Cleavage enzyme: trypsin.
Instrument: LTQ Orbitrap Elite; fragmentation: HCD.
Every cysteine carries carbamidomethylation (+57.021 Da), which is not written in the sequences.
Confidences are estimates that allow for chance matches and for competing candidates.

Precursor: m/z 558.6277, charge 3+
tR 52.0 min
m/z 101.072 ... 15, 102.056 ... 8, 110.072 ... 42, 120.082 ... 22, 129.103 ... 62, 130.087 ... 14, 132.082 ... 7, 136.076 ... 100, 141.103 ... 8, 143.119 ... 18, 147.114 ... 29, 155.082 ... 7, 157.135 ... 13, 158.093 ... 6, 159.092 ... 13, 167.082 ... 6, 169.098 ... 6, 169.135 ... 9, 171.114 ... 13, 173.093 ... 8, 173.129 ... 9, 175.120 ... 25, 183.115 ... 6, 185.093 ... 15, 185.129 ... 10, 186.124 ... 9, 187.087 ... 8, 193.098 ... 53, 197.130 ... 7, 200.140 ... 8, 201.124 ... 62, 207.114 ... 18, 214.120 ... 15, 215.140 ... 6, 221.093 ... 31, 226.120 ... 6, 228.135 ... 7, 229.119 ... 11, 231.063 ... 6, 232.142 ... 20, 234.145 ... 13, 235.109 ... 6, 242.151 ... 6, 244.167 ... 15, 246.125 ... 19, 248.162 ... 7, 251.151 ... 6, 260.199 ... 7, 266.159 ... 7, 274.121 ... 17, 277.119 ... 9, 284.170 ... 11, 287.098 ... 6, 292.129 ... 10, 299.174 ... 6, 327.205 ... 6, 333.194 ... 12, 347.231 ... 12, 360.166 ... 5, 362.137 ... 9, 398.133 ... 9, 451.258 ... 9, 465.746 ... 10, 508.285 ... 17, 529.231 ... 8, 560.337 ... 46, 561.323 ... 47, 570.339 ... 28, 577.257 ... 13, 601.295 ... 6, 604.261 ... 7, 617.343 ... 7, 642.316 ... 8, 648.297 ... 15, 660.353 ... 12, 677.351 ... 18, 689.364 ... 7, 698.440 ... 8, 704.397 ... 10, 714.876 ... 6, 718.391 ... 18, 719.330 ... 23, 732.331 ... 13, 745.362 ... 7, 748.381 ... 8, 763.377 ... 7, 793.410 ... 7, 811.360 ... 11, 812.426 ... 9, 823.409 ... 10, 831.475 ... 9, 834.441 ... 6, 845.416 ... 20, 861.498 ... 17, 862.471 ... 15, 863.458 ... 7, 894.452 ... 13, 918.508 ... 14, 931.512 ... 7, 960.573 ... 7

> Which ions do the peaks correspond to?
175.120 y1 | 570.339 y5 | 698.440 y6 | 861.498 y7 | 960.573 y8 | 229.119 b2 | 601.295 b11²⁺ | 158.093 y1-NH3 | 714.876 y13-NH3²⁺ | 201.124 a2 | 101.072 immonium Q | 136.076 immonium Y

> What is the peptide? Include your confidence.
1) DIQGNDAVYKPNAIR [high, 99%]

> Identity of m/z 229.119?
The peak at m/z 229.119 belongs to b2, i.e. the first 2 residues (DI), charge 1+.

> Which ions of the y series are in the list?
y1, y5, y6, y7 and y8.